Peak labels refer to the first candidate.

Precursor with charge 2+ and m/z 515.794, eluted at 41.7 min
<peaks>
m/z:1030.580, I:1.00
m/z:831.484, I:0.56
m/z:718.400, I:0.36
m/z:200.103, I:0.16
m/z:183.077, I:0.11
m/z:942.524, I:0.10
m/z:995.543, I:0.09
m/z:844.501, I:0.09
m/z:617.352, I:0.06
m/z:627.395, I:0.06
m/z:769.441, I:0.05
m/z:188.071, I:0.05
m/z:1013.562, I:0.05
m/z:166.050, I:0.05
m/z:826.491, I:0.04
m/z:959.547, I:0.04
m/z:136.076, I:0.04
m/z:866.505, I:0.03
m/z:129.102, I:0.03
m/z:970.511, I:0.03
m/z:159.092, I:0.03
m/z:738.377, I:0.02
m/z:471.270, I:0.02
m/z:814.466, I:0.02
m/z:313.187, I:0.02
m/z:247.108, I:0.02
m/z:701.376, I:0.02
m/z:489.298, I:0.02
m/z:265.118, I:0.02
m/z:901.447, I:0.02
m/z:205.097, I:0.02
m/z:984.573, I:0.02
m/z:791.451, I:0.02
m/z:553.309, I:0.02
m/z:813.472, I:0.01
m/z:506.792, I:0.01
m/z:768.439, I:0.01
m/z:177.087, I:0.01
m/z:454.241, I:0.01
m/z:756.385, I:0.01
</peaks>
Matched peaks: y1 +W = 205.097 | y3 +RK = 489.298 | y4 +Q = 617.352 | y5 +T = 718.400 | y6 +I = 831.484 | y7 +Q = 959.547 | b2 +AQ = 200.103 | b3 +I = 313.187 | b7 = 826.491 | y5-NH3 = 701.376 | y6-H2O = 813.472 | y7-NH3 = 942.524 | y7-H2O²⁺ = 471.270 | b2-NH3 = 183.077 | precursor-H2O²⁺ = 506.792 | precursor = 1030.580 | imm W = 159.092
Best hit: AQITQRKW
Estimated probability: 0.99
Chemical formula: C46H75N15O12; Cleavages seen: 6 of 7; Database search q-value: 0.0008; Protein: HLA class I histocompatibility antigen, B alpha chain (HLA-B, P01889); Position in protein: 164-171; Protein's organism: Homo sapiens; Neutral mass: 1029.573 Da

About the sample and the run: The specimen is from Homo sapiens. Experimental condition: material: primary tumor tissue (colon); clinical group: colorectal adenocarcinoma; extract: HLA class I peptides (W6/32 immunoprecipitation). Peptides analyzed as is, no protease digest. Recorded on Orbitrap Ascend.